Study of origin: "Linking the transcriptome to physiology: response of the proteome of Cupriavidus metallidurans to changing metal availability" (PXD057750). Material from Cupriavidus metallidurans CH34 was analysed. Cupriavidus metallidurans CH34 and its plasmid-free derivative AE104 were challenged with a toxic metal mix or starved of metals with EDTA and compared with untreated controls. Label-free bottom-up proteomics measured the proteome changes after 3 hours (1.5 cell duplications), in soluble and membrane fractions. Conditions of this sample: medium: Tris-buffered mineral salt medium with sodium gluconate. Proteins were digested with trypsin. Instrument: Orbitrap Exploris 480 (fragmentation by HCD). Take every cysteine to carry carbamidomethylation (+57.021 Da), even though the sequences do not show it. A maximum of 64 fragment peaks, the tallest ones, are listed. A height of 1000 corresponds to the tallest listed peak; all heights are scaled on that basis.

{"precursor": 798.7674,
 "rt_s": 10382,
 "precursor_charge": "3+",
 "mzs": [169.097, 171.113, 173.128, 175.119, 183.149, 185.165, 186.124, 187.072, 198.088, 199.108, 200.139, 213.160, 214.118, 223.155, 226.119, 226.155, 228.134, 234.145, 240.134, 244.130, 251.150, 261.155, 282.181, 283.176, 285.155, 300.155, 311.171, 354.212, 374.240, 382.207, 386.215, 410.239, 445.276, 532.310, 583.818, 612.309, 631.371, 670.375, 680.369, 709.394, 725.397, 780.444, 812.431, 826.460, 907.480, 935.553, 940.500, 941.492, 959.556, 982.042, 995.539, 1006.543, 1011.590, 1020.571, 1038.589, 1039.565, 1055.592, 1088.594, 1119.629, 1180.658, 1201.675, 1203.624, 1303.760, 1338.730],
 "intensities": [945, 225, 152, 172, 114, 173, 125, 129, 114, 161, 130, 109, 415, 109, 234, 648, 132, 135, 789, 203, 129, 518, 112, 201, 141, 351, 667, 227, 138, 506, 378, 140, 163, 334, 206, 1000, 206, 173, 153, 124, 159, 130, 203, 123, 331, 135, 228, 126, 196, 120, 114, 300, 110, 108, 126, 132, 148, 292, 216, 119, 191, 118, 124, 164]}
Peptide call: EGLLPALQLWAYVQSIPEPNR, 0.99
Elemental formula: C111H172N28O31
Monoisotopic mass: 2393.2743 Da
Mass error: +2.5 ppm
Explained intensity: 24%
Backbone bonds with an ion: 11 of 20
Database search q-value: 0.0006
Source protein: Enzyme (Rmet_4770, Q1LDZ4)
Measured neutral mass: 2393.280 Da
Peak annotations:
175.119 y1
187.072 b2
282.181 internal LPA
300.155 b3
386.215 y3
410.239 internal PALQ
612.309 y5
725.397 y6
812.431 y7
907.480 y15^2
935.553 b9
940.500 y8
1039.565 y9
1338.730 b12-NH3